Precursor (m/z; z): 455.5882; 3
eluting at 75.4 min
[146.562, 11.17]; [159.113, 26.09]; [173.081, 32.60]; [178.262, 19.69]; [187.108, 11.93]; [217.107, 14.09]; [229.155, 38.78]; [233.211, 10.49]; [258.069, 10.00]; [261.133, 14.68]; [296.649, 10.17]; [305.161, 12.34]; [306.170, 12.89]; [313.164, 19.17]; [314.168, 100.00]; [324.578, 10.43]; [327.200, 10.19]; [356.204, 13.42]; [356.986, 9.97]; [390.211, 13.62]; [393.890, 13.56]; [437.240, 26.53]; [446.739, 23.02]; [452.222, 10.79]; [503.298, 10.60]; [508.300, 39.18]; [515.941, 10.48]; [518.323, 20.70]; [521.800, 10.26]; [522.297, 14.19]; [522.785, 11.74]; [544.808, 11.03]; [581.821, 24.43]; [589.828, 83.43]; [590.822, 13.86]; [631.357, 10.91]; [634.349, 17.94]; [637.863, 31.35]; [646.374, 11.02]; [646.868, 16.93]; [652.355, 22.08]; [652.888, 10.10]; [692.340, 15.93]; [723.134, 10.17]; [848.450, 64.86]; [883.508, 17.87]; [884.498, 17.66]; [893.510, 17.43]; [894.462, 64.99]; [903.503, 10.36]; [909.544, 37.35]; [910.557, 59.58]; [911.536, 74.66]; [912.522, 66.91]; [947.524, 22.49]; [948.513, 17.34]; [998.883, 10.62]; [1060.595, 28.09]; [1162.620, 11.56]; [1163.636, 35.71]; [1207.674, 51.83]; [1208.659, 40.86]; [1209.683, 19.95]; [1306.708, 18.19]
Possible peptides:
  SVYPMPRVIFR - secure, 99%
PTMs: none; Protein match: Nuclear cap-binding protein subunit 1 (NCBP1, Q09161); Position in protein: 280-290; Neutral mass: 1363.743 Da; Stretches of unproven order: P4-P6
Peak labels: a2 = 159.113; b2 = 187.108; y2-NH3 = 305.161; z2 = 306.170; y8²⁺ = 508.300; z4 = 518.323; b9²⁺ = 522.297; z9²⁺ = 581.821; y9²⁺ = 589.828; z10²⁺ = 631.357; c6 = 692.340; c7 = 848.450; c8 = 947.524; c9 = 1060.595; z9 = 1162.620; c10 = 1207.674

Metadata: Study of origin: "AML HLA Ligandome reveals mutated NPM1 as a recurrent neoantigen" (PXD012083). The sample was obtained from Homo sapiens. Sample details: clinical group: acute myeloid leukemia; extract: HLA-bound peptides (immunoprecipitation). There was no protease digestion in this experiment. Fragmentation mode: EThcD.